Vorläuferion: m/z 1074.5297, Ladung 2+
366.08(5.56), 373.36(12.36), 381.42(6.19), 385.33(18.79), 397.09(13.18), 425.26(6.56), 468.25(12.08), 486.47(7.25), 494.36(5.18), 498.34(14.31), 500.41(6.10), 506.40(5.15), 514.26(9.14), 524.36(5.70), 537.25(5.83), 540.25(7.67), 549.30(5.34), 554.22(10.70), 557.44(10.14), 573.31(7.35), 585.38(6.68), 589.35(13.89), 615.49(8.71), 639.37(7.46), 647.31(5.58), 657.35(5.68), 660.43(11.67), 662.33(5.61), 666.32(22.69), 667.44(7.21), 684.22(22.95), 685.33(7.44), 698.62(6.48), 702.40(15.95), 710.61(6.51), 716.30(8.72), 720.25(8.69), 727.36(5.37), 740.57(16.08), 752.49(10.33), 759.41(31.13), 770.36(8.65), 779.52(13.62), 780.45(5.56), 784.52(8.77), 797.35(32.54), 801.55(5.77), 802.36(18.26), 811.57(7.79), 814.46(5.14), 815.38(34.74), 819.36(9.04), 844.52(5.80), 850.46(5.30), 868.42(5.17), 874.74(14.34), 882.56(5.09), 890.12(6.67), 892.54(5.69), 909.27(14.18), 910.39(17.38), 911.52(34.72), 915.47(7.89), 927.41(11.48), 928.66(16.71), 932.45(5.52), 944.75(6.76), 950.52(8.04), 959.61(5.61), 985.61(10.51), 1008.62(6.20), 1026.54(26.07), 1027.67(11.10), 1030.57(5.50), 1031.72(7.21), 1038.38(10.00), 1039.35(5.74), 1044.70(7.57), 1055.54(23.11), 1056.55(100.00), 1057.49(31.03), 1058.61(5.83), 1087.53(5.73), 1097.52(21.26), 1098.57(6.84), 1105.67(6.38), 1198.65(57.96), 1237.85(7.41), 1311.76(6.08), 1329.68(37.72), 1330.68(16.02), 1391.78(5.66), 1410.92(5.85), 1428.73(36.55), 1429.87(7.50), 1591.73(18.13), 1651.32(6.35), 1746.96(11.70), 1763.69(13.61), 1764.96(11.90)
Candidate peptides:
1. NGGSQLYVMTADGNNQLPLR 0.98
Modified residues: none
Molecular formula: C90H146N28O31S
Calculated monoisotopic mass: 2147.0430 Da
Explained intensity: 34%
Cleavages seen: 10 of 19
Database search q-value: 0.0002
Protein's organism: Myxococcus xanthus
Fragment assignments:
mz,ion
385.33,y3 +PLR
498.34,y4 +L
740.57,y6 +NQ
911.52,y8 +GN
1026.54,y9 +D
1097.52,y10 +A
549.30,y10++
1198.65,y11 +T
1329.68,y12 +M
1428.73,y13 +V
1591.73,y14 +Y
557.44,b6
720.25,b7 +Y
819.36,b8 +V
950.52,b9 +M
1763.69,b17
1311.76,y12-H2O
540.25,b6-NH3
702.40,b7-H2O
802.36,b8-NH3
932.45,b9-H2O
1027.67,y9 isotope
1098.57,y10 isotope
1330.68,y12 isotope
1429.87,y13 isotope

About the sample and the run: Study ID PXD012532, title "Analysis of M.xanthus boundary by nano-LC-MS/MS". Organism: Myxococcus xanthus DK 1622. The sample: strain: DK1622; material: colony cells from interaction zone; medium: CTT agar (1.5%); pairing: wild type with wild type (non-boundary); genotype: wild type. Digest: trypsin. Peptides were fragmented with CID and the spectra were recorded on LTQ Orbitrap Velos. Fragment masses are of low resolution, good to about 0.5 m/z.